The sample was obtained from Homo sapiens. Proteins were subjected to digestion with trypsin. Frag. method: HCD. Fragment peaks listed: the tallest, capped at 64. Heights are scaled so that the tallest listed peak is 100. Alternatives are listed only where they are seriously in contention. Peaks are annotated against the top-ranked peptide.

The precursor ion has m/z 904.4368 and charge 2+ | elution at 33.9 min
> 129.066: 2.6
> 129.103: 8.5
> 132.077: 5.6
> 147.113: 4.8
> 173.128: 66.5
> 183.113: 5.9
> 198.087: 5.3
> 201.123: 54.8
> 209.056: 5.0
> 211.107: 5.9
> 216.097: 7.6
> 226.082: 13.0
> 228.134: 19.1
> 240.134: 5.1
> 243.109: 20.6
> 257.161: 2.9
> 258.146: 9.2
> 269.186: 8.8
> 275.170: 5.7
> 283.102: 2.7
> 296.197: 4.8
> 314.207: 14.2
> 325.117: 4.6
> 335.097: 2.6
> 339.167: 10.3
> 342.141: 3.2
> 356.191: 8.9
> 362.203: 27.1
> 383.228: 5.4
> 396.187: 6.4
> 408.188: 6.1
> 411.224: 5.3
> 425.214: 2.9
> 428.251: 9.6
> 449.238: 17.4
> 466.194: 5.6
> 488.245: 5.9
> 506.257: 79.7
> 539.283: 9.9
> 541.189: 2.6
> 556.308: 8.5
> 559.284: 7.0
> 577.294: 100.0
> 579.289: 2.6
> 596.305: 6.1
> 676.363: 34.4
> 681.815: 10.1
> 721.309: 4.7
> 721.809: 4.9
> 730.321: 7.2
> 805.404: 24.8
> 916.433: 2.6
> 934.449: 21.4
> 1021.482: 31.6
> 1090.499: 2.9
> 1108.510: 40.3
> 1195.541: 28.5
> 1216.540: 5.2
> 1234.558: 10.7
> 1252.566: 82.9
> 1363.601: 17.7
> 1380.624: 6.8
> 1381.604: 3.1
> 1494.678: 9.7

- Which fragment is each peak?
  147.113 y1 +K; 275.170 y2 +Q; 362.203 y3 +S; 449.238 y4 +S; 506.257 y5 +G; 577.294 y6 +A; 676.363 y7 +V; 805.404 y8 +E; 934.449 y9 +E; 1021.482 y10 +S; 1108.510 y11 +S; 1195.541 y12 +S; 1252.566 y13 +G; 1380.624 y14 +Q; 1494.678 y15 +N; 201.123 b2 +SL; 314.207 b3 +L; 428.251 b4 +N; 556.308 b5 +Q; 129.103 y1-H2O; 257.161 y2-H2O; 258.146 y2-NH3; 488.245 y5-H2O; 559.284 y6-H2O; 916.433 y9-H2O; 1090.499 y11-H2O; 1234.558 y13-H2O; 1363.601 y14-NH3; 681.815 y14-H2O^2+; 183.113 b2-H2O; 296.197 b3-H2O; 411.224 b4-NH3; 539.283 b5-NH3; 596.305 b6-NH3; 173.128 a2; 129.066 int(AG); 198.087 int(SQ-H2O); 216.097 int(SQ); 228.134 int(LN); 243.109 int(NQ); 356.191 int(LNQ)

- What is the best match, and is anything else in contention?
  SLLNQGSSSEEVAGSSQK
Est. probability: 0.99

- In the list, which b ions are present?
  b2, b3, b4 and b5.

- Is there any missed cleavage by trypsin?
  None present.

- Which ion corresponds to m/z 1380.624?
  The ion y14 gives the peak at m/z 1380.624; it corresponds to the last 14 residues (QGSSSEEVAGSSQK), charge 1+.